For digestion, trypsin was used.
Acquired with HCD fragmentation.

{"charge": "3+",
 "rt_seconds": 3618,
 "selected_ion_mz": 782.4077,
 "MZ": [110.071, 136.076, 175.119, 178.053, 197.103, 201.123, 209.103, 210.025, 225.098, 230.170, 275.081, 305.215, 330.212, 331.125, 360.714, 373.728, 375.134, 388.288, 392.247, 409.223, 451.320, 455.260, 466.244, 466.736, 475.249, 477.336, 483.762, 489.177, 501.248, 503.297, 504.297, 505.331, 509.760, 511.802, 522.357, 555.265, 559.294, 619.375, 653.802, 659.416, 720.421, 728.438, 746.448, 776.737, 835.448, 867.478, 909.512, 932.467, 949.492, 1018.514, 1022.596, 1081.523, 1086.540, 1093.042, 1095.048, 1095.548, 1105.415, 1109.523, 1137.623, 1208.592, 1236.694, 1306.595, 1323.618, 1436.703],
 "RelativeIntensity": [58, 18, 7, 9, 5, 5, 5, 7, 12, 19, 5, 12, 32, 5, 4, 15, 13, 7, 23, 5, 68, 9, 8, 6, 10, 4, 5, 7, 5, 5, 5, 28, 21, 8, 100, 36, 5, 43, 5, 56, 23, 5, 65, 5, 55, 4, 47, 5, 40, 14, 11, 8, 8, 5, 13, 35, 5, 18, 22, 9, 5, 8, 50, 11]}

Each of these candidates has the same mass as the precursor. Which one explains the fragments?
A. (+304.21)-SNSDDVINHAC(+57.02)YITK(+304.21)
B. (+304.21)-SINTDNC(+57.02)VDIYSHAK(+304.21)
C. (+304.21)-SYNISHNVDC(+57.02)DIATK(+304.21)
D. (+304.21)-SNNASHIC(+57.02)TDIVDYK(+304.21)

Option B, (+304.21)-SINTDNC(+57.02)VDIYSHAK(+304.21). The matched b and y ions number 2 for A, 22 for B, 2 for C and 2 for D.

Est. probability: 99%
Matched peaks: 110.07 (imm H), 136.08 (imm Y), 197.10 (int. SH-28), 209.10 (int. HA), 225.10 (int. SH), 275.08 (int. NC(+57.02)), 305.22 (whole tag), 330.21 (y3^2+), 331.13 (int. NTD), 373.73 (y4^2+), 375.13 (int. C(+57.02)VD), 392.25 (b1), 451.32 (y1), 455.26 (y5^2+), 477.34 (a2), 489.18 (int. DNC(+57.02)V), 501.25 (int. IYSH), 505.33 (b2), 511.80 (y6^2+), 522.36 (y2), 619.38 (b3), 659.42 (y3), 720.42 (b4), 728.44 (y4-18), 746.45 (y4), 776.74 (prec-17^3+), 835.45 (b5), 909.51 (y5), 932.47 (b6-17), 949.49 (b6), 1022.60 (y6), 1081.52 (a7), 1109.52 (b7), 1137.62 (y7), 1208.59 (b8), 1236.69 (y8), 1306.60 (b9-17), 1323.62 (b9), 1436.70 (b10)